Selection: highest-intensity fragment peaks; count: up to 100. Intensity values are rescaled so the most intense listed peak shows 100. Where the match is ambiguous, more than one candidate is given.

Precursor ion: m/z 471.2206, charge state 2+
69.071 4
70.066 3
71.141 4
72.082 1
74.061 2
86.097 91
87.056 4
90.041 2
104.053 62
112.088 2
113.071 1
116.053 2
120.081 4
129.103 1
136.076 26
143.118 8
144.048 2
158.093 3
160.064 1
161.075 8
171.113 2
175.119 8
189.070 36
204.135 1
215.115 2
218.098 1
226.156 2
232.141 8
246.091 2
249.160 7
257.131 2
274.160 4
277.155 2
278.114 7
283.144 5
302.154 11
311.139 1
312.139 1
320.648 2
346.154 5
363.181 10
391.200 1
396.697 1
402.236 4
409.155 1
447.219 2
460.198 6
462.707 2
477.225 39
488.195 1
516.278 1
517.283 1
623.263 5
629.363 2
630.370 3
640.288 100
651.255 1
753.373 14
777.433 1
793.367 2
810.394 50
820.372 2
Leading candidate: MGIYNMGR
Probability correct: 99%
Runners-up: none
PTMs: none
Elemental formula: C39H64N12O11S2
Monoisotopic mass: 940.4259 Da
Precursor error: +0.8 ppm
Share of listed intensity explained: 90%
Backbone bonds with an ion: 7 of 7
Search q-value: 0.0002
Neutral mass: 940.427 Da
Marked peaks: 86.097 (immonium L/I) | 87.056 (immonium N) | 104.053 (immonium M) | 112.088 (immonium R-NH3) | 136.076 (immonium Y) | 143.118 (int GI-CO) | 158.093 (y1-NH3) | 161.075 (a2) | 171.113 (int GI) | 175.119 (y1) | 189.070 (b2) | 215.115 (y2-NH3) | 218.098 (int NM-CO) | 232.141 (y2) | 246.091 (int NM) | 249.160 (int IY-CO) | 274.160 (a3) | 277.155 (int IY) | 278.114 (int YN) | 302.154 (b3) | 320.648 (y5 2+) | 346.154 (y3-NH3) | 363.181 (y3) | 391.200 (int IYN) | 409.155 (int YNM) | 460.198 (y4-NH3) | 462.707 (prec-NH3 2+) | 477.225 (y4) | 623.263 (y5-NH3) | 640.288 (y5) | 753.373 (y6) | 793.367 (y7-NH3) | 810.394 (y7)

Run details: Sampled organism(s): Segatella baroniae B14. Sample conditions: strain: B14; material: cells; medium: M2-B. Digest: trypsin. For these measurements the instrument was Q Exactive HF and fragmentation was done by HCD.